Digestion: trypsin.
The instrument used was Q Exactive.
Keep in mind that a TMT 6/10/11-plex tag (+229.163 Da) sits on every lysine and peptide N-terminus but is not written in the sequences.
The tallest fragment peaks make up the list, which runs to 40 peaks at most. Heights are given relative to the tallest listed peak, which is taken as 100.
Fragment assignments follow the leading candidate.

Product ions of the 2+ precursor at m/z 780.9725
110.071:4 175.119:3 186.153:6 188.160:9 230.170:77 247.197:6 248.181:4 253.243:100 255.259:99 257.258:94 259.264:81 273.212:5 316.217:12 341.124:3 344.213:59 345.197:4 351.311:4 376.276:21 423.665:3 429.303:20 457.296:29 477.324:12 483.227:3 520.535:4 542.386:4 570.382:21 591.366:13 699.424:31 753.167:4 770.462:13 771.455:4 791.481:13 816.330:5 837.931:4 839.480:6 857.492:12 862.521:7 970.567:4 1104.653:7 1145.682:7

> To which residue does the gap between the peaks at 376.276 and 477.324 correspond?
A difference of 101.048 is observed; it matches threonine (T), residue mass 101.048.

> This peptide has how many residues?
10 residues.

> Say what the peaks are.
- 376.276: y1
- 477.324: y2
- 591.366: y3
- 791.481: y5
- 862.521: y6
- 1104.653: y8
- 344.213: b1
- 457.296: b2
- 570.382: b3
- 699.424: b4
- 770.462: b5
- 857.492: b6
- 839.480: b6-H2O
- 316.217: a1
- 429.303: a2
- 542.386: a3
- 230.170: tag ion

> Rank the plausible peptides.
NILEASLNTK (confidence 0.99)

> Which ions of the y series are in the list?
y1, y2, y3, y5, y6 and y8.